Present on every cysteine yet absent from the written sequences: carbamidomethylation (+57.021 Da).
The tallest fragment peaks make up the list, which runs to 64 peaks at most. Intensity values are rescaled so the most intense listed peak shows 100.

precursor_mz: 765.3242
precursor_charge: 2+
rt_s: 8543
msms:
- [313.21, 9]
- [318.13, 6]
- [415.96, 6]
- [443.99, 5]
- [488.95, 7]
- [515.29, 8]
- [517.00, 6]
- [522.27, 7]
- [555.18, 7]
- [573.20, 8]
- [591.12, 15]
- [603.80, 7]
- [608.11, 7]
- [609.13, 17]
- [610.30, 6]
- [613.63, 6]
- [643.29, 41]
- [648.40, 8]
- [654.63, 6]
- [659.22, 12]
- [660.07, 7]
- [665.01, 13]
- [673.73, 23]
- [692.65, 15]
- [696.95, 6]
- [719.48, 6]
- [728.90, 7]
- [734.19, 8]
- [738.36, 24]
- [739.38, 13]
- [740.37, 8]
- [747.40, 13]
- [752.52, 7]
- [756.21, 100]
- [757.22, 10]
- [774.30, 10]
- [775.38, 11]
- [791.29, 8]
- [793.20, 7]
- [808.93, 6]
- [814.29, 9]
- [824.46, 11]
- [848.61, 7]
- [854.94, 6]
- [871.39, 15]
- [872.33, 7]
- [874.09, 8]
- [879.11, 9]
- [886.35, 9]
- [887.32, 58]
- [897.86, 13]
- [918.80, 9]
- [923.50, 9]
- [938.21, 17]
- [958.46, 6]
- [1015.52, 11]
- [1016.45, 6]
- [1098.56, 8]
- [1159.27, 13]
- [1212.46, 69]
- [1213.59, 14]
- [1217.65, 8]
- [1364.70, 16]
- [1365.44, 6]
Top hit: N[Deamidated]TTPPMLDSDGSFF
Match confidence: very likely
Modifications: deamidation on N1
Mass error: -3.5 ppm
Share of listed intensity explained: 47%
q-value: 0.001
Assignments: 756.21 = precursor-H2O^2+ | 1212.46 = y11 | 887.32 = y8 | 643.29 = b6 | 738.36 = b7-H2O | 871.39 = b8 | 1213.59 = y11 isotope | 739.38 = b7-H2O isotope | 659.22 = y6 | 774.30 = y7 | 313.21 = y2 | 872.33 = b8 isotope | 555.18 = y5-NH3 | 318.13 = b3 | 958.46 = b9

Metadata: The sample was taken from Homo sapiens. Conditions of this sample: method: Orbitrap Fusion Lumos, chymotrypsin digest, CID. The digesting enzyme was chymotrypsin. The data were collected using CID fragmentation. The fragment scans are low resolution (about ±0.5 m/z).